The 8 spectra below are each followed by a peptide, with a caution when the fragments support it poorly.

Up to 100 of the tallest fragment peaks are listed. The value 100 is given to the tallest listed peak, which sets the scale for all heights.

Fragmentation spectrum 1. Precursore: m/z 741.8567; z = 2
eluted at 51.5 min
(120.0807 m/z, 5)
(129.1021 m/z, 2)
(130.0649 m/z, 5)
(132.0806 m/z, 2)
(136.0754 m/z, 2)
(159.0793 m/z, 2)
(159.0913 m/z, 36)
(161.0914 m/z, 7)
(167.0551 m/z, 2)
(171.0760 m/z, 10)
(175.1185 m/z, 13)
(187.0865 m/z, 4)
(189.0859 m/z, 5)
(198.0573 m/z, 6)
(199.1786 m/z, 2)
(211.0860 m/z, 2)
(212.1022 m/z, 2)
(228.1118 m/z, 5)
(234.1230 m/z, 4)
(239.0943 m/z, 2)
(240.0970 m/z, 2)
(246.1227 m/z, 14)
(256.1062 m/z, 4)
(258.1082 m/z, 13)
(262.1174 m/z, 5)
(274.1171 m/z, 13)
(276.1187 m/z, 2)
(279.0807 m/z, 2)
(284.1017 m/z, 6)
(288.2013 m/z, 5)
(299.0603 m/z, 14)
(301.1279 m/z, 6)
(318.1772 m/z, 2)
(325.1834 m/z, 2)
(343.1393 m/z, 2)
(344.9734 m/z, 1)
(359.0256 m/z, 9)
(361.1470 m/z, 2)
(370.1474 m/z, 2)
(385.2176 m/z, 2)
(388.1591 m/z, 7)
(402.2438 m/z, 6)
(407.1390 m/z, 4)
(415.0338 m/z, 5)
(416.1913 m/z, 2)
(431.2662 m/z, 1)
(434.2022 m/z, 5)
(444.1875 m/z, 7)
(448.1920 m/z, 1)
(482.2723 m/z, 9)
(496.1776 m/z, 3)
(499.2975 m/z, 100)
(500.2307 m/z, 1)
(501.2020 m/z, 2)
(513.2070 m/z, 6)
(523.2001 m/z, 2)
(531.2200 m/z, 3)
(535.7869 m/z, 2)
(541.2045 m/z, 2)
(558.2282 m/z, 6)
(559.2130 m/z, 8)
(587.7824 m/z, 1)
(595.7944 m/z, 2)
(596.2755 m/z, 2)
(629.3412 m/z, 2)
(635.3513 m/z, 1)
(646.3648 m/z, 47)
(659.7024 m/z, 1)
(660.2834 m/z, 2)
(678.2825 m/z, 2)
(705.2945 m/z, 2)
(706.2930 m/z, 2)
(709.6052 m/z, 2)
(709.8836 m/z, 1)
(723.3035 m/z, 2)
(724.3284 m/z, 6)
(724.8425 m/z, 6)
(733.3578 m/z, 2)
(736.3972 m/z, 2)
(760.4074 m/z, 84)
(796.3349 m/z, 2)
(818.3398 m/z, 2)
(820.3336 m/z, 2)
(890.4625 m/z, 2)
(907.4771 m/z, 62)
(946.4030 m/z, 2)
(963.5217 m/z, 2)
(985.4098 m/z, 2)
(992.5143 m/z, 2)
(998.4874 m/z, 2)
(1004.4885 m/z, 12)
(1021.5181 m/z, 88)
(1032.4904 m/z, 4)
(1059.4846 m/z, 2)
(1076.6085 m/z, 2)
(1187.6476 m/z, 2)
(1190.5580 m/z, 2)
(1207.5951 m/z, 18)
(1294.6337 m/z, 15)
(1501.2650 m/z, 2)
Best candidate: TSSWNFNFPNIR
Probability: 0.99
Precursor error: -4.3 ppm
Cleavages seen: 10 of 11
What each peak is: [(175.1185, "y1"), (288.2013, "y2"), (402.2438, "y3"), (499.2975, "y4"), (646.3648, "y5"), (760.4074, "y6"), (907.4771, "y7"), (1021.5181, "y8"), (1207.5951, "y9"), (1294.6337, "y10"), (189.0859, "b2"), (276.1187, "b3"), (723.3035, "b6"), (385.2176, "y3-NH3"), (482.2723, "y4-NH3"), (629.3412, "y5-NH3"), (1004.4885, "y8-NH3"), (1190.5580, "y9-NH3"), (595.7944, "y9-NH3 2+"), (171.0760, "b2-H2O"), (258.1082, "b3-H2O"), (444.1875, "b4-H2O"), (558.2282, "b5-H2O"), (559.2130, "b5-NH3"), (705.2945, "b6-H2O"), (820.3336, "b7-NH3"), (161.0914, "a2"), (212.1022, "internal-PN"), (234.1230, "internal-NF-CO"), (246.1227, "internal-SW-CO"), (256.1062, "internal-SW-H2O"), (262.1174, "internal-NF"), (274.1171, "internal-SW"), (301.1279, "internal-WN"), (325.1834, "internal-PNI"), (343.1393, "internal-SSW-H2O"), (361.1470, "internal-SSW"), (370.1474, "internal-SWN-H2O"), (388.1591, "internal-SWN"), (120.0807, "Imm-F"), (159.0913, "Imm-W")]

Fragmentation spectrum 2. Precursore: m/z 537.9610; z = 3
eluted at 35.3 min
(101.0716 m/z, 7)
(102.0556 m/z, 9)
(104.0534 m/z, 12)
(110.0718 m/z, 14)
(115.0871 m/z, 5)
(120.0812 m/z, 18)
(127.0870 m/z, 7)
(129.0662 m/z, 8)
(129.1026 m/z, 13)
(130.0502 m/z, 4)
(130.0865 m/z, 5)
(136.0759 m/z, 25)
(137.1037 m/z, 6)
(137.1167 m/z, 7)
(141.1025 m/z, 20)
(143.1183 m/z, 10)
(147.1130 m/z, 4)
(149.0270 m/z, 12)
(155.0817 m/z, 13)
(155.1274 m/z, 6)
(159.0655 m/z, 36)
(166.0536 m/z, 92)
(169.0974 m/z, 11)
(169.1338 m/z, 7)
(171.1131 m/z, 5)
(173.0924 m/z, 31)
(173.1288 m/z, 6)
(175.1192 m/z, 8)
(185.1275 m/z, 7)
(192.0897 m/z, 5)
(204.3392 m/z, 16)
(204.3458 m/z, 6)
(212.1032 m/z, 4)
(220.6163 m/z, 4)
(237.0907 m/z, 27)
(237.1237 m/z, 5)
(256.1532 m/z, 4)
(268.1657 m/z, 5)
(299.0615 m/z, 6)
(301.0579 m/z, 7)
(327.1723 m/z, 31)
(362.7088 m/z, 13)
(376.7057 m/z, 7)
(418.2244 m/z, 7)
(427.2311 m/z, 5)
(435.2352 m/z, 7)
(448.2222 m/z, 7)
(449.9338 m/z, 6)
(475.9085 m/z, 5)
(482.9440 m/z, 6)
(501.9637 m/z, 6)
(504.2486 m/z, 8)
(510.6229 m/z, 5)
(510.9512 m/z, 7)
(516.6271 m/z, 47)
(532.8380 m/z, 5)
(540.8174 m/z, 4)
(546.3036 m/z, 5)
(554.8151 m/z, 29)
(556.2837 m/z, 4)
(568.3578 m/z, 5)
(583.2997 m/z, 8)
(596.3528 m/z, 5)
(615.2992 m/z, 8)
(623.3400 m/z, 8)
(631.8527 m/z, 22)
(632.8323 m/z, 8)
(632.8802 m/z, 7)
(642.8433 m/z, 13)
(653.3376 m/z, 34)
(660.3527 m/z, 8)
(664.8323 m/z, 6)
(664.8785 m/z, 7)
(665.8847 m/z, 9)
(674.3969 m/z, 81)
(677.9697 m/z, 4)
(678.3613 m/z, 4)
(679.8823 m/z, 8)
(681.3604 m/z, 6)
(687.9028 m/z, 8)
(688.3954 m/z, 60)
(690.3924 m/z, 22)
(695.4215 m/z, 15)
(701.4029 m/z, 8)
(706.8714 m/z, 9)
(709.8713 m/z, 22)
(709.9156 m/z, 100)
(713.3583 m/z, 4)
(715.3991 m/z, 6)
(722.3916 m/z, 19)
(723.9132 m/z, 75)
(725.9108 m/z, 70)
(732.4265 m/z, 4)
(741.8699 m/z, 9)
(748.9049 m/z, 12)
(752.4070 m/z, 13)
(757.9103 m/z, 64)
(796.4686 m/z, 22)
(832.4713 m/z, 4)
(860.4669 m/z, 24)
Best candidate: PADRVNVTVRPGLAM[Oxidation]
Probability: 0.99
Precursor error: +3.0 ppm
Cleavages seen: 12 of 14
What each peak is: [(166.0536, "y1"), (237.0907, "y2"), (504.2486, "y5"), (660.3527, "y6"), (860.4669, "y8"), (664.8785, "y12 2+"), (722.3916, "y13 2+"), (757.9103, "y14 2+"), (169.0974, "b2"), (220.6163, "b4 2+"), (653.3376, "b6"), (327.1723, "b6 2+"), (752.4070, "b7"), (376.7057, "b7 2+"), (427.2311, "b8 2+"), (554.8151, "b10 2+"), (631.8527, "b12 2+"), (688.3954, "b13 2+"), (723.9132, "b14 2+"), (102.0556, "y1-CH4SO"), (173.0924, "y2-CH4SO"), (596.3528, "y6-CH4SO"), (695.4215, "y7-CH4SO"), (796.4686, "y8-CH4SO"), (632.8802, "y12-CH4SO 2+"), (690.3924, "y13-CH4SO 2+"), (725.9108, "y14-CH4SO 2+"), (748.9049, "y14-H2O 2+"), (212.1032, "b4-NH3 2+"), (418.2244, "b8-H2O 2+"), (546.3036, "b10-NH3 2+"), (623.3400, "b12-NH3 2+"), (679.8823, "b13-NH3 2+"), (715.3991, "b14-NH3 2+"), (141.1025, "a2"), (516.6271, "precursor-CH4SO 3+"), (127.0870, "internal-PG-CO"), (143.1183, "internal-GL-CO"), (155.0817, "internal-PG"), (171.1131, "internal-GL"), (185.1275, "internal-LA"), (268.1657, "internal-PGL"), (104.0534, "Imm-M")]

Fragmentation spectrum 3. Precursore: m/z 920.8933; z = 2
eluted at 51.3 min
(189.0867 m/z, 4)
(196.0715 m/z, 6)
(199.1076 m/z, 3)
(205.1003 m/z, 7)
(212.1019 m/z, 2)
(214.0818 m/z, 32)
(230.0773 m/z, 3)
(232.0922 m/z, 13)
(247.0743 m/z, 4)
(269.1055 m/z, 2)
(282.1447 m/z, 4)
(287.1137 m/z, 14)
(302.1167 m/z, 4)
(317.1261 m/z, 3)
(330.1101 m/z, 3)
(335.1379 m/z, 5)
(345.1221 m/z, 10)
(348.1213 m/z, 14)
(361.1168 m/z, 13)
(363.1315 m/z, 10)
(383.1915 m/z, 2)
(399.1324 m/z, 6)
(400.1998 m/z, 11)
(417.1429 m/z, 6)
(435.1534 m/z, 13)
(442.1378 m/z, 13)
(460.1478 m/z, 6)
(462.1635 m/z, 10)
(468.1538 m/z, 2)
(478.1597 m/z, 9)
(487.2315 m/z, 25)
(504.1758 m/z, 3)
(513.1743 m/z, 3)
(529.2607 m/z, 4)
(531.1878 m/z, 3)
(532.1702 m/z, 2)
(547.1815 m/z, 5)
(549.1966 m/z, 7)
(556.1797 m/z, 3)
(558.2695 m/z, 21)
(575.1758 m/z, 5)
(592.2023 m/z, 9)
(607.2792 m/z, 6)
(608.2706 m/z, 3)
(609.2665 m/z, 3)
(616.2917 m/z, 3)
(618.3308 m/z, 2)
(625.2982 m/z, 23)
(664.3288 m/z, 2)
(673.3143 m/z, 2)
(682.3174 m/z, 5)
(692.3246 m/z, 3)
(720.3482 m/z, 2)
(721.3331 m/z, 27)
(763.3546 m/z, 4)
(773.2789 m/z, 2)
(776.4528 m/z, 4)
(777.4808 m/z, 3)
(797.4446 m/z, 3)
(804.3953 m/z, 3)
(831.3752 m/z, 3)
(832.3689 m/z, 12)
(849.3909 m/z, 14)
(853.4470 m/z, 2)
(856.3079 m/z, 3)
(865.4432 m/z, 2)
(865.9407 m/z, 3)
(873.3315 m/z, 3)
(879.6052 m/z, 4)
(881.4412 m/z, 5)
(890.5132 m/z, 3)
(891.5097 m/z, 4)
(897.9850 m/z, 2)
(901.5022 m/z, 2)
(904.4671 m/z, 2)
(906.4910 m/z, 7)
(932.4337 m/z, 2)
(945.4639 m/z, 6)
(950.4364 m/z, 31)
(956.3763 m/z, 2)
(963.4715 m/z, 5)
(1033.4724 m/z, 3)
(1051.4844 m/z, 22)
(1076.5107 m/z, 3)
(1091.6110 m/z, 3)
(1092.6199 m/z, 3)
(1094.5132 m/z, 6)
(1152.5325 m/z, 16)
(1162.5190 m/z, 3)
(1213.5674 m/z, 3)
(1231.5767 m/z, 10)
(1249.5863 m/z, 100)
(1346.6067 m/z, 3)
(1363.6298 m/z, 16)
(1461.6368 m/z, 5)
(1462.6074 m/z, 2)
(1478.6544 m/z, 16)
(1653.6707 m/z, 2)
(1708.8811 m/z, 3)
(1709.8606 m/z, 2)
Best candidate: [Carbamyl]-STMDNPTTTQYASLMH
Probability: 0.99
Precursor error: -2.6 ppm
Cleavages seen: 13 of 15
What each peak is: [(287.1137, "y2"), (400.1998, "y3"), (487.2315, "y4"), (558.2695, "y5"), (721.3331, "y6"), (849.3909, "y7"), (950.4364, "y8"), (1051.4844, "y9"), (1152.5325, "y10"), (1249.5863, "y11"), (625.2982, "y11 2+"), (1363.6298, "y12"), (682.3174, "y12 2+"), (1478.6544, "y13"), (232.0922, "b2"), (363.1315, "b3"), (478.1597, "b4"), (592.2023, "b5"), (269.1055, "y2-H2O"), (831.3752, "y7-H2O"), (832.3689, "y7-NH3"), (932.4337, "y8-H2O"), (1033.4724, "y9-H2O"), (1231.5767, "y11-H2O"), (616.2917, "y11-H2O 2+"), (1346.6067, "y12-NH3"), (673.3143, "y12-H2O 2+"), (1461.6368, "y13-NH3"), (214.0818, "b2-H2O"), (345.1221, "b3-H2O"), (460.1478, "b4-H2O"), (575.1758, "b5-NH3"), (773.2789, "b7-NH3"), (873.3315, "b8-H2O"), (335.1379, "a3"), (199.1076, "internal-PT"), (212.1019, "internal-NP"), (230.0773, "internal-DN"), (247.0743, "internal-MD"), (330.1101, "internal-TMD-H2O"), (348.1213, "internal-TMD"), (361.1168, "internal-MDN"), (462.1635, "internal-TMDN"), (529.2607, "internal-PTTTQ"), (692.3246, "internal-PTTTQY")]

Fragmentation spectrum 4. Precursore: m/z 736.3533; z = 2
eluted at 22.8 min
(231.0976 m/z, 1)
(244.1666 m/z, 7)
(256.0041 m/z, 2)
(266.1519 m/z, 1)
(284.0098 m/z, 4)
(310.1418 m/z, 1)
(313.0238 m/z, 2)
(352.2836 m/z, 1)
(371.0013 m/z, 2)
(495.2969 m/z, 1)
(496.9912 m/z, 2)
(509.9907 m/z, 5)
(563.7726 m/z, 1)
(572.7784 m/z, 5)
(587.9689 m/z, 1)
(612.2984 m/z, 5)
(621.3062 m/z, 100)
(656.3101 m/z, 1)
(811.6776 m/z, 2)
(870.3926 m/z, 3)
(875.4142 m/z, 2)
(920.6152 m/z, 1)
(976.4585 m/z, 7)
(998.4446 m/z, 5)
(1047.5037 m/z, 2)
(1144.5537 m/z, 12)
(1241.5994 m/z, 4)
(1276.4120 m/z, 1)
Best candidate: ETPPATSSEAEQPK
Probability: 0.90
Precursor error: +5.6 ppm
Cleavages seen: 6 of 13
What each peak is: [(244.1666, "y2"), (875.4142, "y8"), (976.4585, "y9"), (1047.5037, "y10"), (1144.5537, "y11"), (572.7784, "y11 2+"), (1241.5994, "y12"), (621.3062, "y12 2+"), (231.0976, "b2"), (563.7726, "y11-H2O 2+"), (612.2984, "y12-H2O 2+"), (310.1418, "b3-H2O"), (266.1519, "internal-PPA")]

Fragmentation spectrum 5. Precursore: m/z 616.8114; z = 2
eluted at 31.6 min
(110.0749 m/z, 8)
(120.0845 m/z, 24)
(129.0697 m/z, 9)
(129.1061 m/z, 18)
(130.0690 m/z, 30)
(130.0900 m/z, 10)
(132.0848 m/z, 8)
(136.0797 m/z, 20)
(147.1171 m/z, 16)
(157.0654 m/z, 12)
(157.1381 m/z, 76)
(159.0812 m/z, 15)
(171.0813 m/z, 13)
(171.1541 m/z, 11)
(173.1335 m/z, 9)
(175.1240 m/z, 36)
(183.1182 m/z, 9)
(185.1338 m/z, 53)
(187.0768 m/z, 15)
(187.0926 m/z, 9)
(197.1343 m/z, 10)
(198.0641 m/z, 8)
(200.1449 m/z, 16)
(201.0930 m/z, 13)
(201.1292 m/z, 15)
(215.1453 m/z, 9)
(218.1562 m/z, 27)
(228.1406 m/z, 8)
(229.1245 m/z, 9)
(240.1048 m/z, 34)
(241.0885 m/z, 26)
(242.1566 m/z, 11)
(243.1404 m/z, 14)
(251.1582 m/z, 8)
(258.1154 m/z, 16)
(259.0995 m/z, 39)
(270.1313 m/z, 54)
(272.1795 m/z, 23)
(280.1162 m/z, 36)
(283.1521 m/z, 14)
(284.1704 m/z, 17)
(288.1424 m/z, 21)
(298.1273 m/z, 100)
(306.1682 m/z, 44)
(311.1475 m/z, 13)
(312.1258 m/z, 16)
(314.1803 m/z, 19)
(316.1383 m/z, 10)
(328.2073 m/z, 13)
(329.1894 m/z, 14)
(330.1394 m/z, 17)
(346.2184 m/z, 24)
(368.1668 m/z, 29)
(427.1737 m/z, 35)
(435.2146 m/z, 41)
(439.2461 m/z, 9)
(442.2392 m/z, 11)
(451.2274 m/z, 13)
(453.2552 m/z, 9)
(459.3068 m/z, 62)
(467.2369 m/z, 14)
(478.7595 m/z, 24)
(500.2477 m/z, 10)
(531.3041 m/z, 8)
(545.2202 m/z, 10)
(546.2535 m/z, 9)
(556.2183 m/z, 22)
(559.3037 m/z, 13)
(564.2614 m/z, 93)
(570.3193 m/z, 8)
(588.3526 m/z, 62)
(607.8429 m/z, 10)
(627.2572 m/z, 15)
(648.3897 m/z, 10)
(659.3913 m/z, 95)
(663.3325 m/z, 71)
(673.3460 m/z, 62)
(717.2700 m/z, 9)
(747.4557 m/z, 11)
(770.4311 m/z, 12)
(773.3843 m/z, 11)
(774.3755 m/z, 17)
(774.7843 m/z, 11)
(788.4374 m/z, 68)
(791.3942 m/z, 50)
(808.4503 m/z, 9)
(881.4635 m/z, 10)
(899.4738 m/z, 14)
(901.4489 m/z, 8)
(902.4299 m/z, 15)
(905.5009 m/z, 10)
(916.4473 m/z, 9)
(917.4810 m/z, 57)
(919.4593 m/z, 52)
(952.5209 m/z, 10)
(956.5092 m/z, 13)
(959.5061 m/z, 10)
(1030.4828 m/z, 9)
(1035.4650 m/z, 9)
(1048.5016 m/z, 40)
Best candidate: EEWERERAK
Probability: 0.60
What each peak is: [(659.3913, "y5"), (788.4374, "y6"), (243.1404, "y4-H2O 2+"), (770.4311, "y6-H2O"), (956.5092, "y7-H2O"), (478.7595, "y7-H2O 2+")]

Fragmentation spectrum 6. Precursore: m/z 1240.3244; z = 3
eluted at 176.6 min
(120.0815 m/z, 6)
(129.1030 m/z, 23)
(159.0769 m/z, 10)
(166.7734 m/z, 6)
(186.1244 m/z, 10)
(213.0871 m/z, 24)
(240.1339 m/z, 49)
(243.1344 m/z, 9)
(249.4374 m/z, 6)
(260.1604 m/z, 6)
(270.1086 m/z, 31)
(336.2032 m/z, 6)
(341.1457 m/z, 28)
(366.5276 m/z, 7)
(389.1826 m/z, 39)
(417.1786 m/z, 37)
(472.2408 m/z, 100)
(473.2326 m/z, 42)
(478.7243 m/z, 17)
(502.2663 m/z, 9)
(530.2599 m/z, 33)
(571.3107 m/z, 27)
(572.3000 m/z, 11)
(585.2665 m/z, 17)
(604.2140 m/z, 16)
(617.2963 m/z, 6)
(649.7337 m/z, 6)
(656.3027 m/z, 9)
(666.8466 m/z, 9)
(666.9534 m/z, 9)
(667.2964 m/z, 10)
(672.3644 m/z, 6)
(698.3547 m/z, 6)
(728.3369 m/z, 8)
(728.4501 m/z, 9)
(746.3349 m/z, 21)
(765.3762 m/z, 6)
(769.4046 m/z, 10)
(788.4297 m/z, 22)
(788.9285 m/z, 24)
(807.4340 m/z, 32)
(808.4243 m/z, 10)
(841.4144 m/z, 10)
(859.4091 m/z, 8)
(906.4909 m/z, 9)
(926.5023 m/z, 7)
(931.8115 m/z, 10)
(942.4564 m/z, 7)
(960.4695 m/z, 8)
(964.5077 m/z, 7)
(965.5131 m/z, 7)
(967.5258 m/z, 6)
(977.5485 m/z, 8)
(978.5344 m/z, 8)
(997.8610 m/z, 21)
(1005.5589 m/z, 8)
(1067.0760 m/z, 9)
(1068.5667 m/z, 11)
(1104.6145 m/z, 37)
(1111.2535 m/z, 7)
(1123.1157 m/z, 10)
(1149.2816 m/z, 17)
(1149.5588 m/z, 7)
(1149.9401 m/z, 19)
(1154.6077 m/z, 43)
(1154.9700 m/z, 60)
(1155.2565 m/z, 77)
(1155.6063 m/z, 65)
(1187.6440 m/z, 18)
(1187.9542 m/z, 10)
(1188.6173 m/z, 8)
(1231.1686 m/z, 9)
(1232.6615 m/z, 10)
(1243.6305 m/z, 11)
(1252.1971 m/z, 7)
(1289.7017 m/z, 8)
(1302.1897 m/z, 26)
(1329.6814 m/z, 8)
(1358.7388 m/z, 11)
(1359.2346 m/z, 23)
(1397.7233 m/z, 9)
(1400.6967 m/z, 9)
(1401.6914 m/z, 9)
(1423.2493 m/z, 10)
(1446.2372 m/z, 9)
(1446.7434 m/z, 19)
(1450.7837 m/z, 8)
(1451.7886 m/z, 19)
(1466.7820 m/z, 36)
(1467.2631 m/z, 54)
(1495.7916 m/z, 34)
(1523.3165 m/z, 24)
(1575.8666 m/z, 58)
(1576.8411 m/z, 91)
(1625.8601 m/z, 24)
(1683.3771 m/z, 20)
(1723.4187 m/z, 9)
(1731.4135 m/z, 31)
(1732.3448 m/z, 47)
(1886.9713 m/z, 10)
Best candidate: ASVPDGFLSELTQQLAQATGKPPQ[Deamidated]YIAVHVVPDQL
Probability: 0.75
Alternative assignments: ASVPDGFLSELTQQLAQ[Deamidated]ATGKPPQYIAVHVVPDQL 0.10; ASVPDGFLSELTQQ[Deamidated]LAQATGKPPQYIAVHVVPDQL 0.10
What each peak is, assuming the first: [(260.1604, "y2"), (472.2408, "y4"), (571.3107, "y5"), (807.4340, "y7"), (906.4909, "y8"), (977.5485, "y9"), (1576.8411, "y14"), (788.9285, "y14 2+"), (967.5258, "y18 2+"), (1067.0760, "y20 2+"), (1187.6440, "y22 2+"), (1302.1897, "y24 2+"), (1358.7388, "y25 2+"), (1423.2493, "y26 2+"), (1466.7820, "y27 2+"), (1523.3165, "y28 2+"), (1731.4135, "y32 2+"), (1154.6077, "y32 3+"), (159.0769, "b2"), (243.1344, "y2-NH3"), (240.1339, "b3-H2O"), (656.3027, "b7-H2O"), (270.1086, "internal-PDG"), (336.2032, "internal-VHV"), (341.1457, "internal-PDQ"), (417.1786, "internal-PDGF"), (530.2599, "internal-PDGFL"), (617.2963, "internal-PDGFLS"), (120.0815, "Imm-F"), (1359.2346, "y25 2+ 13C")]

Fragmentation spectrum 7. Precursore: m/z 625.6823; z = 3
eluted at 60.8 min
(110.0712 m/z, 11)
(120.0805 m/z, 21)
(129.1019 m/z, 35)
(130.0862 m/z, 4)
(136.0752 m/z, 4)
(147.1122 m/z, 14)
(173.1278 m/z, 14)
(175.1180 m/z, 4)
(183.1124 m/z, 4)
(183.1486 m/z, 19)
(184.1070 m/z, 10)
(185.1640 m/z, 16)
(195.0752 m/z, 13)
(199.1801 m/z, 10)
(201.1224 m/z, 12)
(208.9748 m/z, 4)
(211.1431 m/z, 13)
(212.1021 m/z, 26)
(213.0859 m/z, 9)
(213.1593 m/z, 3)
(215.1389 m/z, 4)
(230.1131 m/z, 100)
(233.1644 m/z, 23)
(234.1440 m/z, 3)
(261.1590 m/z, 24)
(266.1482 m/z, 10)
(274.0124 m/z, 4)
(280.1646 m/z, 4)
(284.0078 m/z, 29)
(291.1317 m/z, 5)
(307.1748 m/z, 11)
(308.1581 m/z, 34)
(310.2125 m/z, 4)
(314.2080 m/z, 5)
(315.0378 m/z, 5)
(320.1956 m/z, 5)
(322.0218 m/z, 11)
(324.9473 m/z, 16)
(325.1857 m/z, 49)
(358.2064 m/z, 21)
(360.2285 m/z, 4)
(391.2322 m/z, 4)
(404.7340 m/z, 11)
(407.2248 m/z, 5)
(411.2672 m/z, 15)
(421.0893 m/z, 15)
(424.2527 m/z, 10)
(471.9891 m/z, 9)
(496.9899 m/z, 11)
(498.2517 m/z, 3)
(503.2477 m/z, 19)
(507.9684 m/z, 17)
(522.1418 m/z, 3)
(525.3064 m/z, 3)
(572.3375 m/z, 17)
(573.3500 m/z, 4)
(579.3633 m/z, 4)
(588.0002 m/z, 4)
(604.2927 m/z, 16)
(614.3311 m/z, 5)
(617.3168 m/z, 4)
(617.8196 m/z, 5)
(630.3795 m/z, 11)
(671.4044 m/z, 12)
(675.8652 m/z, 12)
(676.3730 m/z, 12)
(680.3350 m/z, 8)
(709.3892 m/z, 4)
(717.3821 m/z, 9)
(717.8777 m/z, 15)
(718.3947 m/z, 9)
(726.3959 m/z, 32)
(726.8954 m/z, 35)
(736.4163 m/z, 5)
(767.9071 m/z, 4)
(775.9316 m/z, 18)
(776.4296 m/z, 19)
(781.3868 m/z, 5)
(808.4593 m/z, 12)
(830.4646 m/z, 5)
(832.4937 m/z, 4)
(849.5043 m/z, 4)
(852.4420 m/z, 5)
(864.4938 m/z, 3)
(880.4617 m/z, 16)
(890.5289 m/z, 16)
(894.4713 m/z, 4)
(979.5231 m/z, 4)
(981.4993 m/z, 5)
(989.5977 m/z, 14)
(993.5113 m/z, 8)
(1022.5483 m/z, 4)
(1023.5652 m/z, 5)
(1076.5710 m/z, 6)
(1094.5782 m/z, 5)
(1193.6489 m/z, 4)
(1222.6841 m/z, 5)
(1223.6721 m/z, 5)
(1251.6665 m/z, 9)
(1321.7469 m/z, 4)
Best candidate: NPLVTVSDLQHVTLKPN
Probability: 0.99
Precursor error: -0.6 ppm
Cleavages seen: 10 of 16
What each peak is: [(230.1131, "y2"), (358.2064, "y3"), (572.3375, "y5"), (671.4044, "y6"), (808.4593, "y7"), (404.7340, "y7 2+"), (1251.6665, "y11"), (675.8652, "y12 2+"), (726.3959, "y13 2+"), (775.9316, "y14 2+"), (212.1021, "b2"), (325.1857, "b3"), (424.2527, "b4"), (525.3064, "b5"), (213.0859, "y2-NH3"), (617.8196, "y11-NH3 2+"), (717.3821, "y13-H2O 2+"), (717.8777, "y13-NH3 2+"), (195.0752, "b2-NH3"), (307.1748, "b3-H2O"), (308.1581, "b3-NH3"), (407.2248, "b4-NH3"), (184.1070, "a2"), (310.2125, "internal-PLV"), (314.2080, "internal-LVT"), (110.0712, "Imm-H"), (676.3730, "y12 2+ 13C"), (726.8954, "y13 2+ 13C"), (776.4296, "y14 2+ 13C")]

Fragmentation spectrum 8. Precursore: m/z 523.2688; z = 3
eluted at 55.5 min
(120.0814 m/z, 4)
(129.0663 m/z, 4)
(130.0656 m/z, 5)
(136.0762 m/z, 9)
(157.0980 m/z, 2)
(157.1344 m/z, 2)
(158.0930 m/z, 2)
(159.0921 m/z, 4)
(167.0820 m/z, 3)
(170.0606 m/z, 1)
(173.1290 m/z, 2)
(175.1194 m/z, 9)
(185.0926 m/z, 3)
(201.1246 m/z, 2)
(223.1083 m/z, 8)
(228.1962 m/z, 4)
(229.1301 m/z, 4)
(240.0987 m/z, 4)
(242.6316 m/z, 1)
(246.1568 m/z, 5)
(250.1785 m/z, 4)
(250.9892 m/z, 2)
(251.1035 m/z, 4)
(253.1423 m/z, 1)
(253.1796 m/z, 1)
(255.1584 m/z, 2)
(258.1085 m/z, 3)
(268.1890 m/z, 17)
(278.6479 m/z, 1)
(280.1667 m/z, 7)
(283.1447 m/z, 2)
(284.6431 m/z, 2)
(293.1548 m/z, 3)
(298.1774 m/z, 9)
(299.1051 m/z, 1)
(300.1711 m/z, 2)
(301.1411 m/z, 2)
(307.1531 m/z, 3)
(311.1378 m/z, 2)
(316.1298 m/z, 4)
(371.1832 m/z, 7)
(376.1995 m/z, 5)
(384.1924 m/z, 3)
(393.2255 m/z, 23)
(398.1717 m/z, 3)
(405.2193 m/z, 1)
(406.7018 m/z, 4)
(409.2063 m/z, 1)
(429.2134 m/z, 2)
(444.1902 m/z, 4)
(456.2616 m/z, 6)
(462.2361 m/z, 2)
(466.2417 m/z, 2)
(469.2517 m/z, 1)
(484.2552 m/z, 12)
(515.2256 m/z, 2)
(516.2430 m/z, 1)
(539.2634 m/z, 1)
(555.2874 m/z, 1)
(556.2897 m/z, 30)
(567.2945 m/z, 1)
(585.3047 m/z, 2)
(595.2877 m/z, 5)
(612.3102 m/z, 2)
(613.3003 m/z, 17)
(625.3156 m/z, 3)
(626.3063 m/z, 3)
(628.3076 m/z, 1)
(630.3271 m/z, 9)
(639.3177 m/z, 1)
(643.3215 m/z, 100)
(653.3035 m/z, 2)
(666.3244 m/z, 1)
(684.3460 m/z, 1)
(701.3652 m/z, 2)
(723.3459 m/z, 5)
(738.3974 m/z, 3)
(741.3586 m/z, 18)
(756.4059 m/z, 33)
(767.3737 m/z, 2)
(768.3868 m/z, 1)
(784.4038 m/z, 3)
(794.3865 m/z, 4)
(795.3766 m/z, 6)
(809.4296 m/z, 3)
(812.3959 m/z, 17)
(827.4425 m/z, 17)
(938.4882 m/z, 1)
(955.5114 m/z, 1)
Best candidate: PSLWEQALSYFAR
Probability: 0.99
Precursor error: +1.0 ppm
Cleavages seen: 11 of 12
What each peak is: [(175.1194, "y1"), (246.1568, "y2"), (393.2255, "y3"), (556.2897, "y4"), (278.6479, "y4 2+"), (643.3215, "y5"), (756.4059, "y6"), (827.4425, "y7"), (185.0926, "b2"), (298.1774, "b3"), (484.2552, "b4"), (613.3003, "b5"), (741.3586, "b6"), (812.3959, "b7"), (158.0930, "y1-NH3"), (229.1301, "y2-NH3"), (376.1995, "y3-NH3"), (539.2634, "y4-NH3"), (625.3156, "y5-H2O"), (738.3974, "y6-H2O"), (809.4296, "y7-H2O"), (405.2193, "y7-H2O 2+"), (469.2517, "y8-H2O 2+"), (167.0820, "b2-H2O"), (280.1667, "b3-H2O"), (466.2417, "b4-H2O"), (595.2877, "b5-H2O"), (723.3459, "b6-H2O"), (794.3865, "b7-H2O"), (795.3766, "b7-NH3"), (157.0980, "a2"), (456.2616, "a4"), (585.3047, "a5"), (784.4038, "precursor 2+"), (173.1290, "internal-SL-CO"), (201.1246, "internal-SL"), (223.1083, "internal-SY-CO"), (240.0987, "internal-EQ-H2O"), (251.1035, "internal-SY"), (258.1085, "internal-EQ"), (283.1447, "internal-YF-CO"), (300.1711, "internal-LW"), (311.1378, "internal-YF"), (316.1298, "internal-WE"), (398.1717, "internal-SYF"), (429.2134, "internal-LWE"), (444.1902, "internal-WEQ"), (515.2256, "internal-WEQA"), (516.2430, "internal-SLWE"), (120.0814, "Imm-F"), (136.0762, "Imm-Y"), (159.0921, "Imm-W")]

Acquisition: The sample was sourced from Homo sapiens. Peptides were fragmented with HCD.